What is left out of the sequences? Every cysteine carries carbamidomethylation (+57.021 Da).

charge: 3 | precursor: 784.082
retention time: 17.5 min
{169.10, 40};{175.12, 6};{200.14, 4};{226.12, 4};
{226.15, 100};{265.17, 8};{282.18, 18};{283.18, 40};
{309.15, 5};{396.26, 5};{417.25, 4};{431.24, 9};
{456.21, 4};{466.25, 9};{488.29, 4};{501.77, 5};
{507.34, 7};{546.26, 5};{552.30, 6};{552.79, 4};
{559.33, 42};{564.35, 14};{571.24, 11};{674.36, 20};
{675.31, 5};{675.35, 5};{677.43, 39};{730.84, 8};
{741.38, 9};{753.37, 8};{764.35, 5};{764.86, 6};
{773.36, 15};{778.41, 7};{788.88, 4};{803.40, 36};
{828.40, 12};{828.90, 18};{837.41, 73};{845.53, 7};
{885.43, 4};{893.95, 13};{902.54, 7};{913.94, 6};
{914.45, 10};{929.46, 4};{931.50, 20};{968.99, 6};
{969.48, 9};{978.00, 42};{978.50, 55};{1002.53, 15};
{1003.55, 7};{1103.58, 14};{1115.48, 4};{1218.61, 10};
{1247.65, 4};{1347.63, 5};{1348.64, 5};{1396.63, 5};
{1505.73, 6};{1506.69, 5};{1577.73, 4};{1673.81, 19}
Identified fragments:
| m/z | ion |
|---|---|
| 417.25 | y3 |
| 488.29 | y4 |
| 559.33 | y5 |
| 674.36 | y6 |
| 803.40 | y7 |
| 931.50 | y8 |
| 466.25 | y8(2+) |
| 1002.53 | y9 |
| 501.77 | y9(2+) |
| 1103.58 | y10 |
| 552.30 | y10(2+) |
| 1218.61 | y11 |
| 1347.63 | y12 |
| 1505.73 | y14 |
| 753.37 | y14(2+) |
| 788.88 | y15(2+) |
| 1673.81 | y16 |
| 837.41 | y16(2+) |
| 893.95 | y17(2+) |
| 929.46 | y18(2+) |
| 978.00 | y19(2+) |
| 396.26 | b4 |
| 564.35 | b6 |
| 677.43 | b7 |
| 845.53 | b9 |
| 902.54 | b10 |
| 1247.65 | b13 |
| 828.40 | y16-H2O(2+) |
| 828.90 | y16-NH3(2+) |
| 885.43 | y17-NH3(2+) |
| 968.99 | y19-H2O(2+) |
| 969.48 | y19-NH3(2+) |
| 778.41 | parent-NH3(3+) |
| 169.10 | internal PA |
| 200.14 | internal AK |
| 226.12 | internal PAG |
| 226.15 | internal PK |
| 282.18 | internal PAL |
| 283.18 | internal GPK |
| 456.21 | internal PAGTE |
| 571.24 | internal PAGTED |
| 978.50 | y19(2+) 13C |
| 1348.64 | y12 13C |
Assignment: LGPKPALPAGTEDTAKEDAANRK
ID confidence: 0.99
Chemical formula: C100H168N30O35
Theoretical neutral mass: 2349.2288 Da
Cleavages seen: 17 of 22
Species: Homo sapiens
Order taken from the database: L1-K4, N21-K23

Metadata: Sample source (organism): Homo sapiens. Sample details: material: lung tissue; clinical group: lung squamous cell carcinoma tumor; method: label-free LC-MS/MS, Q Exactive, basic reversed-phase fractionation; fraction: bRPLC fraction 09. Note that fragmentation was by HCD.